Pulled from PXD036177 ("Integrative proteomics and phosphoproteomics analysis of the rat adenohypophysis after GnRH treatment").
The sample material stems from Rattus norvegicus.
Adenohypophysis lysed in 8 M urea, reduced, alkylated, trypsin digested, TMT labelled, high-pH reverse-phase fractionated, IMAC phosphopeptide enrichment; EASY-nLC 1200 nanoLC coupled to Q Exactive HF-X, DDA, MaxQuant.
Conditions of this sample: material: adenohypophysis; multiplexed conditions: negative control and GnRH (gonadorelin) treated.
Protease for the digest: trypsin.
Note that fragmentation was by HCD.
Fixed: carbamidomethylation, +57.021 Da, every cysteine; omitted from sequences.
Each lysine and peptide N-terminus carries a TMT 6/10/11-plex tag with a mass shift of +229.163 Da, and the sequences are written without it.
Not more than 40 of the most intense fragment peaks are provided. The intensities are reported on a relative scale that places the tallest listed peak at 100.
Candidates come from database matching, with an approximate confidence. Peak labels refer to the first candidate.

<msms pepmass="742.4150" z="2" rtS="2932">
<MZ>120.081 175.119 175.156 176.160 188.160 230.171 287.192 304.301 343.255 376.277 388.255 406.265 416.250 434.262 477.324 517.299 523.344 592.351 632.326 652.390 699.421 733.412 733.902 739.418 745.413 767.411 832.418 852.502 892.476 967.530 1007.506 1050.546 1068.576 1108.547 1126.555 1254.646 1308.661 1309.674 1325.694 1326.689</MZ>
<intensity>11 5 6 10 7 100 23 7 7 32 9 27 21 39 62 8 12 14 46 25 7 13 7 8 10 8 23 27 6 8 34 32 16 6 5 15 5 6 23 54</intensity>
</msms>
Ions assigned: {"Imm-F": 120.08, "cleaved tag": 230.17, "y1+": 376.28, "a1+": 388.26, "b1+": 416.25, "y2+": 477.32, "b2+": 517.30, "y3+": 592.35, "b3+": 632.33, "p-H2O++": 733.41, "p-NH3++": 733.90, "y4+": 739.42, "b4+": 745.41, "y5+": 852.50, "b5+": 892.48, "y6+": 967.53, "b6+": 1007.51, "y7+": 1068.58, "b7+": 1108.55}
Best candidate: WTDLFDTK [high, 99%]
Elemental formula: C64[13C]8H108N12[15N]2O19
Theoretical neutral mass: 1482.8124 Da
Bonds covered: 7 of 7
Species: Rattus norvegicus
Precursor neutral mass: 1482.815 Da
Order taken from the database: none